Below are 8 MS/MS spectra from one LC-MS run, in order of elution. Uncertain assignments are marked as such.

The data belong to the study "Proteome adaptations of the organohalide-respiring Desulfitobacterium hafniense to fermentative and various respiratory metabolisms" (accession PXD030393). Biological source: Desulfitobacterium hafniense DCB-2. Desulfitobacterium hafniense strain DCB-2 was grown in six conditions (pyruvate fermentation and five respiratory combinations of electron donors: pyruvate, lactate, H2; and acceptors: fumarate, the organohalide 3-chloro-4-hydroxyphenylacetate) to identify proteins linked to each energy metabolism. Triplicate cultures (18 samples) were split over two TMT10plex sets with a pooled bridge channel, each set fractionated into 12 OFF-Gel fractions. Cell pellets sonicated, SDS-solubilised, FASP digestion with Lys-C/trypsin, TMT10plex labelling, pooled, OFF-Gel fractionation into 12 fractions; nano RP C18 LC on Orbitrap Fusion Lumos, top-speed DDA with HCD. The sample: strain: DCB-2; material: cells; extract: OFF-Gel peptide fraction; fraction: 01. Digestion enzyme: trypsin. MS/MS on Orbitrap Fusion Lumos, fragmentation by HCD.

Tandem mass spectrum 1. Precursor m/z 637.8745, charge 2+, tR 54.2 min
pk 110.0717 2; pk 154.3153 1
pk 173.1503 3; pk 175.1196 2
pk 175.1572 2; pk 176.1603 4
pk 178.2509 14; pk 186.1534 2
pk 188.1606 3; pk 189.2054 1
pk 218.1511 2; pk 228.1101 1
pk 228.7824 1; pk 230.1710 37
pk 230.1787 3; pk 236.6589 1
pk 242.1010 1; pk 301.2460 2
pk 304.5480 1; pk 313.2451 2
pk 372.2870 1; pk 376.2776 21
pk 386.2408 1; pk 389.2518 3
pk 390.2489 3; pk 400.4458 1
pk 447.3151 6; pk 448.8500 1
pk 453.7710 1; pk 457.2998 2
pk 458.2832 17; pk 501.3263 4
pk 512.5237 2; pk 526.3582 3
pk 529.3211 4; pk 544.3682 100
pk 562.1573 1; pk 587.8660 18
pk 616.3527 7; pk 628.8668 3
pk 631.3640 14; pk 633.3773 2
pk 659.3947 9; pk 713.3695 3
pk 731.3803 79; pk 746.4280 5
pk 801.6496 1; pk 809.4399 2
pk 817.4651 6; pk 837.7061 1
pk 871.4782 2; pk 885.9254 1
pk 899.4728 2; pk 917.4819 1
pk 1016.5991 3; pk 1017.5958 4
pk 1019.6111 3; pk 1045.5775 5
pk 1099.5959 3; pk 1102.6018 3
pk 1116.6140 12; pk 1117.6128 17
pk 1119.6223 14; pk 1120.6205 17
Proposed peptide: [TMT6plex]-K[Succinyl]ASDPAK[TMT6plex] (fairly confident)
Explained intensity: 62%
Protein match: Putative cell wall binding repeat 2-containing protein (Dhaf_4483, B8FWI6)
Neutral mass: 1273.734 Da
Order taken from the database: none
Interpreted peaks: 376.2776: y1 +K[TMT6plex] | 447.3151: y2 +A | 544.3682: y3 +P | 659.3947: y4 +D | 746.4280: y5 +S | 817.4651: y6 +A | 458.2832: b1 +[TMT6plex]-K[Succinyl] | 529.3211: b2 +A | 616.3527: b3 +S | 731.3803: b4 +D | 899.4728: b6 +PA | 526.3582: y3-H2O | 713.3695: b4-H2O | 501.3263: a2 | 871.4782: a6 | 628.8668: precursor-H2O++ | 230.1710: cleaved tag

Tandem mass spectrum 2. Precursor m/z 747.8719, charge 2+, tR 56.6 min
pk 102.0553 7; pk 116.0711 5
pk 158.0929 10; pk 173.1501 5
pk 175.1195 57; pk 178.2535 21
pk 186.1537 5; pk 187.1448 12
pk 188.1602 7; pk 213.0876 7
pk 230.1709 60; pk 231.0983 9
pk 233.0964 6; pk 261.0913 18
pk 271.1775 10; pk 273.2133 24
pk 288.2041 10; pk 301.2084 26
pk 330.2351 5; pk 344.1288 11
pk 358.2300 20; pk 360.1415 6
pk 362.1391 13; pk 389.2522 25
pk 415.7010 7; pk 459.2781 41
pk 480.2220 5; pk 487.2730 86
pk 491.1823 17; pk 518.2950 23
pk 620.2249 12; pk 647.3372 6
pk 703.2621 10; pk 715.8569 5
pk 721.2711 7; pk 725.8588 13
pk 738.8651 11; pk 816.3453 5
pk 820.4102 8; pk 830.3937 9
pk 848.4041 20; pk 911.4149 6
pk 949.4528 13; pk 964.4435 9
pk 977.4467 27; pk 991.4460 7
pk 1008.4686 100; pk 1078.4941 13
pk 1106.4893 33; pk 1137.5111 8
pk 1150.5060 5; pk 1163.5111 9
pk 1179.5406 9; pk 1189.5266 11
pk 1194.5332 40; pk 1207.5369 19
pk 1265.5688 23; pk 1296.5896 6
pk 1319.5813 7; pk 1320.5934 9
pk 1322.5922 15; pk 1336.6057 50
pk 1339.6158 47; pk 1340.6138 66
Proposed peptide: [TMT6plex]-AGEPM[Dioxidation]TEETIR (leaning)
Neutral mass: 1493.729 Da
Interpreted peaks: 175.1195: y1 +R | 288.2041: y2 +I | 389.2522: y3 +T | 518.2950: y4 +E | 647.3372: y5 +E | 911.4149: y7 +M[Dioxidation]T | 1008.4686: y8 +P | 1137.5111: y9 +E | 1194.5332: y10 +G | 301.2084: b1 +[TMT6plex]-A | 358.2300: b2 +G | 487.2730: b3 +E | 848.4041: b6 +PM[Dioxidation]T | 977.4467: b7 +E | 1106.4893: b8 +E | 1207.5369: b9 +T | 158.0929: y1-NH3 | 271.1775: y2-NH3 | 991.4460: y8-NH3 | 830.3937: b6-H2O | 1189.5266: b9-H2O | 273.2133: a1 | 330.2351: a2 | 459.2781: a3 | 820.4102: a6 | 949.4528: a7 | 1078.4941: a8 | 1179.5406: a9 | 738.8651: precursor-H2O++ | 213.0876: internal TE-H2O | 231.0983: internal TE | 233.0964: internal PM[Dioxidation]-CO | 261.0913: internal PM[Dioxidation] | 344.1288: internal PM[Dioxidation]T-H2O | 360.1415: internal TEE | 362.1391: internal PM[Dioxidation]T | 491.1823: internal EPM[Dioxidation]T | 620.2249: internal PM[Dioxidation]TEE | 721.2711: internal PM[Dioxidation]TEET | 102.0553: Imm-E | 230.1709: cleaved tag

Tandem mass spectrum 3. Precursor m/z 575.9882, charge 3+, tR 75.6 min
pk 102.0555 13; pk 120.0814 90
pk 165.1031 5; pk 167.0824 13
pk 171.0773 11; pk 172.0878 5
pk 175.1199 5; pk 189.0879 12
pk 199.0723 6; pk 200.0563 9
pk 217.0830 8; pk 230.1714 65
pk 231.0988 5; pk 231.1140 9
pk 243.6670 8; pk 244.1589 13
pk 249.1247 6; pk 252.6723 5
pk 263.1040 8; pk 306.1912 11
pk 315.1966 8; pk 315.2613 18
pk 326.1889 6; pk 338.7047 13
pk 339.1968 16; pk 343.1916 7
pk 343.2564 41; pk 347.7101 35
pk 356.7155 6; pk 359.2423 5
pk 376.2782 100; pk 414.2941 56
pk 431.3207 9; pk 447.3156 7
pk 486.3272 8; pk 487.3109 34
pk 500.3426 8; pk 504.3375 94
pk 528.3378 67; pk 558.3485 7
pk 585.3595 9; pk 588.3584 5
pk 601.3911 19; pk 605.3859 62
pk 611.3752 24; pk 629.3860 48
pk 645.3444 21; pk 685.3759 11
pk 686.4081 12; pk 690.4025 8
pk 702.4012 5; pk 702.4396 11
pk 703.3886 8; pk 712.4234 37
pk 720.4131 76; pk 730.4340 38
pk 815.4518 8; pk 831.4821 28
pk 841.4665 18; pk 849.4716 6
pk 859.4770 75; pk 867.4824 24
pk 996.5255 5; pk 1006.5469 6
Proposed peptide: [TMT6plex]-IANTTEFN[Deamidated]TQK[TMT6plex] (confident)
Explained intensity: 81%
Protein match: Flagellin (Dhaf_4189, B8FTV4)
Neutral mass: 1724.943 Da
Order taken from the database: none
Interpreted peaks: 376.2782: y1 +K[TMT6plex] | 504.3375: y2 +Q | 252.6723: y2++ | 605.3859: y3 +T | 720.4131: y4 +N[Deamidated] | 867.4824: y5 +F | 996.5255: y6 +E | 343.2564: b1 +[TMT6plex]-I | 414.2941: b2 +A | 528.3378: b3 +N | 629.3860: b4 +T | 730.4340: b5 +T | 859.4770: b6 +E | 1006.5469: b7 +F | 486.3272: y2-H2O | 487.3109: y2-NH3 | 244.1589: y2-NH3++ | 588.3584: y3-NH3 | 702.4012: y4-H2O | 703.3886: y4-NH3 | 849.4716: y5-H2O | 611.3752: b4-H2O | 712.4234: b5-H2O | 841.4665: b6-H2O | 315.2613: a1 | 500.3426: a3 | 601.3911: a4 | 702.4396: a5 | 831.4821: a6 | 189.0879: internal N[Deamidated]T-CO | 199.0723: internal N[Deamidated]T-H2O | 217.0830: internal N[Deamidated]T | 231.0988: internal TE | 263.1040: internal FN[Deamidated] | 102.0555: Imm-E | 120.0814: Imm-F | 230.1714: cleaved tag

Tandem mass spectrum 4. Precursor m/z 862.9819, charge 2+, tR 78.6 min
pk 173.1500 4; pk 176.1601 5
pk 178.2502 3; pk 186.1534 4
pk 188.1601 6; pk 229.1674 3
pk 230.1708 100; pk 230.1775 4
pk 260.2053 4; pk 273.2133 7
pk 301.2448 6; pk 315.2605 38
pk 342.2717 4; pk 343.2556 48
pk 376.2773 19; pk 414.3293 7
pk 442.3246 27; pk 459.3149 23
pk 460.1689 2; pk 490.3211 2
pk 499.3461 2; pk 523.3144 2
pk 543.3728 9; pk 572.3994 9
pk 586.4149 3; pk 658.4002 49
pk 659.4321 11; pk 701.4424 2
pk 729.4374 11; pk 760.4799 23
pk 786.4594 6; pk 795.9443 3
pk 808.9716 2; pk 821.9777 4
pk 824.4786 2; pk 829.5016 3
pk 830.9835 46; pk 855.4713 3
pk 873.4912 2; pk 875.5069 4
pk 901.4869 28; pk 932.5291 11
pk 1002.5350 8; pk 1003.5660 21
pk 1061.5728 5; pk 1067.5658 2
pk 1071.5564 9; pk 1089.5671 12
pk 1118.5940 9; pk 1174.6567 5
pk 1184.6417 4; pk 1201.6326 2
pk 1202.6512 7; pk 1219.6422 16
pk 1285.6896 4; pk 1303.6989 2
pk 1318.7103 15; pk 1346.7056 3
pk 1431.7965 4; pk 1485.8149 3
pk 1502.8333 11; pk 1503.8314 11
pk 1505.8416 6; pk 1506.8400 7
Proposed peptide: [TMT6plex]-IVTDAGDTSLM[Oxidation]K[TMT6plex] (confident)
Explained intensity: 83%
Protein match: DNA-directed RNA polymerase subunit beta' (rpoC, Q250N9)
Neutral mass: 1723.949 Da
Order taken from the database: none
Interpreted peaks: 376.2773: y1 +K[TMT6plex] | 523.3144: y2 +M[Oxidation] | 824.4786: y5 +TSL | 1067.5658: y8 +AGD | 343.2556: b1 +[TMT6plex]-I | 442.3246: b2 +V | 543.3728: b3 +T | 658.4002: b4 +D | 729.4374: b5 +A | 786.4594: b6 +G | 901.4869: b7 +D | 1002.5350: b8 +T | 1089.5671: b9 +S | 1202.6512: b10 +L | 459.3149: y2-CH4SO | 572.3994: y3-CH4SO | 659.4321: y4-CH4SO | 760.4799: y5-CH4SO | 875.5069: y6-CH4SO | 932.5291: y7-CH4SO | 1003.5660: y8-CH4SO | 1118.5940: y9-CH4SO | 1219.6422: y10-CH4SO | 1318.7103: y11-CH4SO | 1071.5564: b9-H2O | 1184.6417: b10-H2O | 1285.6896: b11-CH4SO | 315.2605: a1 | 414.3293: a2 | 701.4424: a5 | 873.4912: a7 | 1061.5728: a9 | 1174.6567: a10 | 830.9835: precursor-CH4SO++ | 230.1708: cleaved tag

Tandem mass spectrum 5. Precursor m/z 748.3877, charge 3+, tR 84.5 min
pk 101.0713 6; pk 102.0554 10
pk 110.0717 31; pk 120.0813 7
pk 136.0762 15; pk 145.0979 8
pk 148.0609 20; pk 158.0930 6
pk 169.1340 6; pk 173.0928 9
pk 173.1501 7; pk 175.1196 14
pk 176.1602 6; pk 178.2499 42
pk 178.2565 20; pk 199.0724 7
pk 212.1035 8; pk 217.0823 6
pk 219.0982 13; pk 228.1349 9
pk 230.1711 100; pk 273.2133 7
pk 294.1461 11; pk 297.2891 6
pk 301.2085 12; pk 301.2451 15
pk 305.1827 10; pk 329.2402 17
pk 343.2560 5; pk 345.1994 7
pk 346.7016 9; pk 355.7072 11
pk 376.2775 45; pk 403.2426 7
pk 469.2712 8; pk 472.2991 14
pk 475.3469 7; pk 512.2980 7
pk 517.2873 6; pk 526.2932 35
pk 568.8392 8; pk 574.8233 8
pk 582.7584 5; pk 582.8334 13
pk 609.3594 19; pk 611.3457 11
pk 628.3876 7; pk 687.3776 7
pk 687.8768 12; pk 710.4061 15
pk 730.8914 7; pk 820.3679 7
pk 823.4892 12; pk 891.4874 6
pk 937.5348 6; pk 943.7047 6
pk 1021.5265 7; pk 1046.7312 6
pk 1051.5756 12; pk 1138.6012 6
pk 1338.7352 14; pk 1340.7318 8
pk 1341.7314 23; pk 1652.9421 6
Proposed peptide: [TMT6plex]-LEHTINNLGTSSENLTAAE (confident)
Explained intensity: 45%
Protein match: Flagellin (Dhaf_4189, B8FTV4)
Neutral mass: 2242.141 Da
Order taken from the database: T10-A17
Interpreted peaks: 148.0609: y1 +E | 219.0982: y2 +A | 343.2560: b1 +[TMT6plex]-L | 472.2991: b2 +E | 609.3594: b3 +H | 305.1827: b3++ | 710.4061: b4 +T | 355.7072: b4++ | 823.4892: b5 +I | 937.5348: b6 +N | 469.2712: b6++ | 1051.5756: b7 +N | 526.2932: b7++ | 582.8334: b8++ +L | 611.3457: b9++ +G | 346.7016: b4-H2O++ | 403.2426: b5-H2O++ | 517.2873: b7-H2O++ | 102.0554: Imm-E | 110.0717: Imm-H | 230.1711: cleaved tag

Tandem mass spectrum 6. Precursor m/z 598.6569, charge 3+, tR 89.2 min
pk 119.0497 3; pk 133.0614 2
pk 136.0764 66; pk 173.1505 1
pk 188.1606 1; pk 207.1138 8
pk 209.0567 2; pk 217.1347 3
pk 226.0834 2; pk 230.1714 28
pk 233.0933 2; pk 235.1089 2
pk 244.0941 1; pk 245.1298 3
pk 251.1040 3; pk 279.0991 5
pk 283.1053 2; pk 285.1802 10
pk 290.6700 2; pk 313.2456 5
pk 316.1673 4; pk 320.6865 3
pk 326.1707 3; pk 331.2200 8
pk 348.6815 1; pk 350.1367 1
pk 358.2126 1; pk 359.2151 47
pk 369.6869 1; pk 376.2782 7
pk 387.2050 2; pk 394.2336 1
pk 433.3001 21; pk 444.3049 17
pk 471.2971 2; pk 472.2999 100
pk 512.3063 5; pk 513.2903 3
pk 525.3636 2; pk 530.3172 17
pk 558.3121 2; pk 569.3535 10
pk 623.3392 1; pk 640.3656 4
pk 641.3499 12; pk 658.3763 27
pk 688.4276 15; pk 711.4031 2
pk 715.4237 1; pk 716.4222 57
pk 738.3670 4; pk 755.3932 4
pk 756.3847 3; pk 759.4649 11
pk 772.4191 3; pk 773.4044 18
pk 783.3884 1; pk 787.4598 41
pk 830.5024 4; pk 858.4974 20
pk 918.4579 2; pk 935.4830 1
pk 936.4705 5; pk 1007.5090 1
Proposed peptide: [TMT6plex]-EIPFAAYDQN[Ammonia-loss]GK[TMT6plex] (leaning)
Neutral mass: 1792.949 Da
Interpreted peaks: 376.2782: y1 +K[TMT6plex] | 433.3001: y2 +G | 530.3172: y3 +N[Ammonia-loss] | 658.3763: y4 +Q | 773.4044: y5 +D | 387.2050: y5++ | 936.4705: y6 +Y | 1007.5090: y7 +A | 359.2151: b1 +[TMT6plex]-E | 472.2999: b2 +I | 569.3535: b3 +P | 716.4222: b4 +F | 787.4598: b5 +A | 858.4974: b6 +A | 512.3063: y3-H2O | 513.2903: y3-NH3 | 640.3656: y4-H2O | 641.3499: y4-NH3 | 755.3932: y5-H2O | 756.3847: y5-NH3 | 918.4579: y6-H2O | 331.2200: a1 | 444.3049: a2 | 688.4276: a4 | 759.4649: a5 | 830.5024: a6 | 207.1138: internal AY-CO | 217.1347: internal PF-CO | 226.0834: internal QN[Ammonia-loss] | 235.1089: internal AY | 244.0941: internal DQ | 245.1298: internal PF | 251.1040: internal YD-CO | 279.0991: internal YD | 283.1053: internal QN[Ammonia-loss]G | 316.1673: internal PFA | 350.1367: internal AYD | 358.2126: internal IPF | 136.0764: Imm-Y | 230.1714: cleaved tag

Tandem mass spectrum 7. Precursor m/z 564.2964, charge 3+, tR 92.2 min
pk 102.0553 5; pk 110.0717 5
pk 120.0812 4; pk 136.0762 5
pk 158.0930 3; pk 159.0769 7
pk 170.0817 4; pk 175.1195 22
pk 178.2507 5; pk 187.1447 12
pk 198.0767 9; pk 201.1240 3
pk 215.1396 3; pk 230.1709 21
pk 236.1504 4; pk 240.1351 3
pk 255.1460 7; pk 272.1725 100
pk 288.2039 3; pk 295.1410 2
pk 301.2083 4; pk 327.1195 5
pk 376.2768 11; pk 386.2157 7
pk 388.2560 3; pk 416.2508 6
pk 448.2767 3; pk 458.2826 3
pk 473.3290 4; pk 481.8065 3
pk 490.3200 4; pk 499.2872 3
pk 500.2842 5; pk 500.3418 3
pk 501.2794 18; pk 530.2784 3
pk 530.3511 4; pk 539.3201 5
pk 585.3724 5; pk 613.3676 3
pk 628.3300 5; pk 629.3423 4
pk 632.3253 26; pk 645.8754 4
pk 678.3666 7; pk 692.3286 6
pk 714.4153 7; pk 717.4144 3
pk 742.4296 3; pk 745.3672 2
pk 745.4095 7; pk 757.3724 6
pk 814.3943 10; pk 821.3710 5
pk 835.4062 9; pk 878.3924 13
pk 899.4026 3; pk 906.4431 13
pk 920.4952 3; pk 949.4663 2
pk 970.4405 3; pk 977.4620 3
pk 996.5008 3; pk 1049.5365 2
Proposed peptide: [TMT6plex]-WM[Oxidation]EEGVTIIDPR (confident)
Explained intensity: 49%
Protein match: Bifunctional protein GlmU (glmU, B8FY55)
Neutral mass: 1689.867 Da
Order taken from the database: M2-E3, I9-D10
Interpreted peaks: 175.1195: y1 +R | 272.1725: y2 +P | 500.2842: y4 +ID | 613.3676: y5 +I | 714.4153: y6 +T | 416.2508: b1 +[TMT6plex]-W | 692.3286: b3 +M[Oxidation]E | 821.3710: b4 +E | 878.3924: b5 +G | 977.4620: b6 +V | 158.0930: y1-NH3 | 255.1460: y2-NH3 | 499.2872: b2-CH4SO | 628.3300: b3-CH4SO | 757.3724: b4-CH4SO | 814.3943: b5-CH4SO | 388.2560: a1 | 949.4663: a6 | 102.0553: Imm-E | 230.1709: cleaved tag

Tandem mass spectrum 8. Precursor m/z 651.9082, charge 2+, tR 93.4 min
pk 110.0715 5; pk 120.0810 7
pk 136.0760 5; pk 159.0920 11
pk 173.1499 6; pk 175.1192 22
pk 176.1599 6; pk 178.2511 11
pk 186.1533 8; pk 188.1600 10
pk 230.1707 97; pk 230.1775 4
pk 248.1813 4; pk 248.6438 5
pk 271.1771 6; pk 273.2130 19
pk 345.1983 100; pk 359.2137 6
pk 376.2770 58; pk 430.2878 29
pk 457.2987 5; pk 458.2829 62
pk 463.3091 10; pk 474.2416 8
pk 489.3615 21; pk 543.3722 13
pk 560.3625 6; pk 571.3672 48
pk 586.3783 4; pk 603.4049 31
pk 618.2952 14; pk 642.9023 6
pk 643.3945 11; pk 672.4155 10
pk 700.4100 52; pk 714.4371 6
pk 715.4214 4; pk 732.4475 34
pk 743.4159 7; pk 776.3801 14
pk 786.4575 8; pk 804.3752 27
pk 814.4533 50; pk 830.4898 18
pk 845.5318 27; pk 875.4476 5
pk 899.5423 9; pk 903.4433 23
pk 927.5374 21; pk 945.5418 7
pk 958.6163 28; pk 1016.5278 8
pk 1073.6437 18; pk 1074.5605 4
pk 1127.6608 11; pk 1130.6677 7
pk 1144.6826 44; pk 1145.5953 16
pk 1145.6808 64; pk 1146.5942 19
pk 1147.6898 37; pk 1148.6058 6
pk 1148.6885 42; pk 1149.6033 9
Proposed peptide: [TMT6plex]-DLLENLK[TMT6plex] (confident)
Explained intensity: 56%
Protein match: Electron-transferring-flavoprotein dehydrogenase (Dhaf_2774, B8FX79)
Neutral mass: 1301.802 Da
Order taken from the database: none
Interpreted peaks: 376.2770: y1 +K[TMT6plex] | 489.3615: y2 +L | 603.4049: y3 +N | 732.4475: y4 +E | 845.5318: y5 +L | 958.6163: y6 +L | 345.1983: b1 +[TMT6plex]-D | 458.2829: b2 +L | 571.3672: b3 +L | 700.4100: b4 +E | 814.4533: b5 +N | 927.5374: b6 +L | 586.3783: y3-NH3 | 714.4371: y4-H2O | 715.4214: y4-NH3 | 430.2878: a2 | 543.3722: a3 | 672.4155: a4 | 786.4575: a5 | 899.5423: a6 | 642.9023: precursor-H2O++ | 643.3945: precursor-NH3++ | 230.1707: cleaved tag